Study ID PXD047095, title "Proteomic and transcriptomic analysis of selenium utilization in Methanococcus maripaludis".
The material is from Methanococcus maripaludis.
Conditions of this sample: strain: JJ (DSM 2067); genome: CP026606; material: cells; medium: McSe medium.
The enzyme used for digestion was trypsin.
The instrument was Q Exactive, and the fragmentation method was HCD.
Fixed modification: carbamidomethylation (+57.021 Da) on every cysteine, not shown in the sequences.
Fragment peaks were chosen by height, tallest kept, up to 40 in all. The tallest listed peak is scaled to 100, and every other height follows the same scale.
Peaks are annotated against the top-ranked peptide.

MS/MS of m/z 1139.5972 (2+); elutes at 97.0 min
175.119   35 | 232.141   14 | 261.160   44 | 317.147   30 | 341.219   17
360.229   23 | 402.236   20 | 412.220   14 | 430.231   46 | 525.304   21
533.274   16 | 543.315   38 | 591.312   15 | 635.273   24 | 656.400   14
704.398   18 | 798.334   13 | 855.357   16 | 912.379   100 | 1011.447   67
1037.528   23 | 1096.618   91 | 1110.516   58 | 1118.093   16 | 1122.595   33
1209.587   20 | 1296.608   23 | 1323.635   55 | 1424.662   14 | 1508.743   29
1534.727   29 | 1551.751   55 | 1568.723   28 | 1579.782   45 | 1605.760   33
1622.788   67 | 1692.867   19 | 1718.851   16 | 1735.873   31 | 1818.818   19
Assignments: {"912.38": "y(8)", "1011.45": "y(9)", "1622.79": "y(15)", "1110.52": "y(10)", "1323.64": "y(12)", "1551.75": "y(14)", "430.23": "b(4)", "543.32": "b(5)", "175.12": "y(1)", "1605.76": "y(15)-NH3", "1735.87": "y(16)", "317.15": "b(3)", "1534.73": "y(14)-NH3", "635.27": "y(5)", "525.30": "b(5)-H2O", "1209.59": "y(11)", "402.24": "a(4)", "341.22": "int(NLL)", "1718.85": "y(16)-NH3", "855.36": "y(7)", "232.14": "y(2)", "656.40": "b(6)", "412.22": "b(4)-H2O", "798.33": "y(6)"}
Sequence: TTNLLIAGK(carb)NVVVGGYGWCGR (0.90)
Calculated monoisotopic mass: 2277.1688 Da | Error: +4.8 ppm | Explained intensity: 65% | Backbone bonds with an ion: 15 of 20 | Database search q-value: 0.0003 | Protein match: S-inosyl-L-homocysteine hydrolase (ahcY, Q6LYR8) | Position in protein: 198-218 | Organism: Methanococcus maripaludis | Neutral mass: 2277.180 Da